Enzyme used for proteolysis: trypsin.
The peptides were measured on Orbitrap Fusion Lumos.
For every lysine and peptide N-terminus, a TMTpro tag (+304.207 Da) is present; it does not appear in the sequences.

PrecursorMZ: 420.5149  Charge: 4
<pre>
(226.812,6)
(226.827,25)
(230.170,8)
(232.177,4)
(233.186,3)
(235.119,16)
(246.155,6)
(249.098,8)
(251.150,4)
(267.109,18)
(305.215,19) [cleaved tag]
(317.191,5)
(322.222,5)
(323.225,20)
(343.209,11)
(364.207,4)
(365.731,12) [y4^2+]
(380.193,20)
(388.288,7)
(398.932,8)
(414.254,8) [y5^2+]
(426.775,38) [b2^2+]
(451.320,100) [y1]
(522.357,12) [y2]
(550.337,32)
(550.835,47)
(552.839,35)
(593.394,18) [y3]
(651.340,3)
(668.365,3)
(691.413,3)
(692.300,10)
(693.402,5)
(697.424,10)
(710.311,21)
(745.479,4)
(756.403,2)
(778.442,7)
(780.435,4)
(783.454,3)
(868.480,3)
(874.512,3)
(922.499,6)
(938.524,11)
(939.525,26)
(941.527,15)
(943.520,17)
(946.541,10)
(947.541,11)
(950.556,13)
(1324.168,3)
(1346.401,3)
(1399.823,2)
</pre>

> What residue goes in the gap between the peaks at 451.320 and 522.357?
Difference 71.037, in line with alanine (A) (residue mass 71.037).

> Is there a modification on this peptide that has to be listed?
Modifications to report: none.

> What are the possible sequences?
{"KDPHAAK": "99%"}

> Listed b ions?
b2.

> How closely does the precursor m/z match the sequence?
Error in ppm: -2.5 (calculated m/z 420.5160).